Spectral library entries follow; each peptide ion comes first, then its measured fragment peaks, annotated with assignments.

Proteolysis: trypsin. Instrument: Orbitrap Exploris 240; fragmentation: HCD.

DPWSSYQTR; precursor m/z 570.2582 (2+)
120.081 244
125.071 63
129.102 109
130.065 94
130.087 30
132.081 29
136.075 154 immonium Y
143.118 25
147.113 47
155.082 22
159.091 661 immonium W
167.081 44
169.134 23
170.060 30
173.129 24
175.119 151 y_1
185.092 378 a_2
185.165 30
191.118 66
195.077 29 b_2-H2O
196.060 58
197.127 23
201.124 23
207.113 30
213.087 274 b_2
219.112 56
251.100 47 SY internal
252.099 32
256.143 63 PW-CO internal
258.150 31
276.166 59 y_2
284.138 66 PW internal
294.123 43
303.213 28
306.145 23
311.134 27
371.170 28 a_3
372.184 23
381.156 27 b_3-H2O
399.166 111 b_3
404.228 53 y_3
459.305 23
468.189 27 b_4-H2O
486.198 32 b_4
512.745 95 y_8++
557.341 23
567.287 124 y_4
574.327 54
628.336 23
654.319 365 y_5
656.406 30
687.414 85
699.404 31
723.344 49 y_6-H2O
724.335 29
741.351 999 y_6
769.498 32
824.454 28
834.484 34
909.422 28 y_7-H2O
910.417 36
921.512 105
927.430 498 y_7
992.550 26
Conf.: firm

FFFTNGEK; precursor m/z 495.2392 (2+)
104.053 234
106.050 39
110.071 114
120.081 999 immonium F
129.102 182 y_1-H2O
130.086 66 y_1-NH3
136.076 120
141.102 18
143.118 73
147.113 111 y_1
157.134 24
158.092 22
159.092 27
171.113 21
173.129 39
175.119 67
183.113 19
183.149 41
185.165 28
187.108 19
187.145 27
195.088 19
199.181 17
201.123 46
211.144 24
215.140 31
217.135 17
219.080 19
223.108 19
229.119 31
237.091 55
249.125 22 FT internal
249.158 20
252.109 102
260.198 17
267.149 257 a_2
288.203 17
295.143 49 b_2
301.116 18 NGE internal
333.176 41 y_3
341.183 33
439.757 49
447.219 53 y_4
448.231 39
451.256 19
472.295 17
474.275 17
506.266 32
510.288 27
531.288 28
548.268 96 y_5
571.320 26
619.362 26
620.356 19
637.353 19
652.318 92
677.332 31 y_6-H2O
678.321 26
692.405 21
695.334 275 y_6
723.394 29
751.386 63
781.456 76
842.400 86 y_7
Conf.: firm